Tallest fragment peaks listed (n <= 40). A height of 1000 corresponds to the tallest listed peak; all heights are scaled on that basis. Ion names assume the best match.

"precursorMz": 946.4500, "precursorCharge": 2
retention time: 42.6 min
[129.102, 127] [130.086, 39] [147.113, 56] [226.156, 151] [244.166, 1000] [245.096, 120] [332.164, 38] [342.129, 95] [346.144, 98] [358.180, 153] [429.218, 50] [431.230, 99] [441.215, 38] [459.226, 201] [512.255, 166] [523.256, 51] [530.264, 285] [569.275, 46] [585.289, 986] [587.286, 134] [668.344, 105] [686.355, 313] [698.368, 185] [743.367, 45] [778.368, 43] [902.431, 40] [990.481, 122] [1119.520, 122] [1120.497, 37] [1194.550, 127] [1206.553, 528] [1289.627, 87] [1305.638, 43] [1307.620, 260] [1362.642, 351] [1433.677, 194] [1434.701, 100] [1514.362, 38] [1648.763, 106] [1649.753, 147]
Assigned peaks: 147.113 y1 +K, 244.166 y2 +P, 585.289 y5 +PED, 698.368 y6 +L, 990.481 y8 +YE, 1119.520 y9 +E, 1206.553 y10 +S, 1362.642 y12 +GV, 1433.677 y13 +A, 346.144 b3 +TPM[Oxidation], 459.226 b4 +L, 530.264 b5 +A, 587.286 b6 +G, 686.355 b7 +V, 902.431 b9 +SE, 1307.620 b12 +YEL, 129.102 y1-H2O, 130.086 y1-NH3, 226.156 y2-H2O, 441.215 b4-H2O, 512.255 b5-H2O, 569.275 b6-H2O, 668.344 b7-H2O, 431.230 a4, 245.096 int. PM[Oxidation], 332.164 int. M[Oxidation]LA, 342.129 int. PED, 358.180 int. PM[Oxidation]L, 429.218 int. PM[Oxidation]LA
Plausible peptides:
1. TPM[Oxidation]LAGVSEYELPEDPK	99%
Mods: oxidation on M3
Molecular formula: C83H130N18O30S
Monoisotopic mass: 1890.8921 Da
Error: -3.5 ppm
Intensity explained: 88%
Bonds covered: 11 of 16
Protein: Fibroblast growth factor receptor 2 (FGFR2, P21802)
Protein positions: 457-473
Organism: Homo sapiens
Order not shown by the fragments: T1-M3, Y10-E11, P13-D15

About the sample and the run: Organism(s): Homo sapiens. Fragmentation | HCD.